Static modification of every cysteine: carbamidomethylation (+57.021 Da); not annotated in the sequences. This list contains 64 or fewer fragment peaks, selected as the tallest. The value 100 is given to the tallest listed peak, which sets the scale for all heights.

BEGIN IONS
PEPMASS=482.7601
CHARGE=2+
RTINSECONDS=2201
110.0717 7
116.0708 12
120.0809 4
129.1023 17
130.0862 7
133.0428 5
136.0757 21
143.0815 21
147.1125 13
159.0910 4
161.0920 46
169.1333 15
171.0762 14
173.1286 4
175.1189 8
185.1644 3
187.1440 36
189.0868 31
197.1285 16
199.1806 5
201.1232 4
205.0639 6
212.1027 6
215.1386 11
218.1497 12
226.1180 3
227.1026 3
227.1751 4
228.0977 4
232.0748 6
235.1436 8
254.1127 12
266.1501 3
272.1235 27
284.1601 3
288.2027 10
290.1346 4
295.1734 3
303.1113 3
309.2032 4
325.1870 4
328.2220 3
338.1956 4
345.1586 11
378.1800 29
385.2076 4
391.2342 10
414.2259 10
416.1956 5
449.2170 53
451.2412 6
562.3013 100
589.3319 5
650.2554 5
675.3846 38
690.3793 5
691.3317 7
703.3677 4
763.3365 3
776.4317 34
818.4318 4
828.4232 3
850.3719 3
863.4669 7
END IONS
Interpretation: TSTILACAK, probability 99%
Modifications: only the fixed ones
Molecular formula: C40H73N11O14S
Calculated monoisotopic mass: 963.5059 Da
Share of listed intensity explained: 70%
Bonds covered: 8 of 8
Neutral mass: 963.506 Da
Peak assignments: 129.1023 is y1-H2O, 130.0862 is y1-NH3, 133.0428 is immonium C(cam), 147.1125 is y1, 161.0920 is a2, 171.0762 is b2-H2O, 187.1440 is internal-TI-CO, 189.0868 is b2, 197.1285 is internal-TI-H2O, 199.1806 is internal-IL-CO, 201.1232 is y2-NH3, 215.1386 is internal-TI, 218.1497 is y2, 227.1751 is internal-IL, 232.0748 is internal-AC, 272.1235 is b3-H2O, 290.1346 is b3, 303.1113 is internal-ACA, 328.2220 is internal-TIL, 338.1956 is y6 2+, 345.1586 is internal-LAC, 378.1800 is y3, 385.2076 is b4-H2O, 416.1956 is internal-LACA, 449.2170 is y4, 562.3013 is y5, 675.3846 is y6, 776.4317 is y7, 863.4669 is y8

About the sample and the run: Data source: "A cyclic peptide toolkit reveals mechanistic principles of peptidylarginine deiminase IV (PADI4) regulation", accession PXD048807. In terms of species, the sample is from Mus musculus. Experimental condition: strain: E14 mouse embryonic stem cells; material: cell lysate; genotype: stable expression of human PADI4; extract: cyclic peptide pull-down. Protease used: trypsin. The fragmentation method was HCD, and the measurements were made on Q Exactive.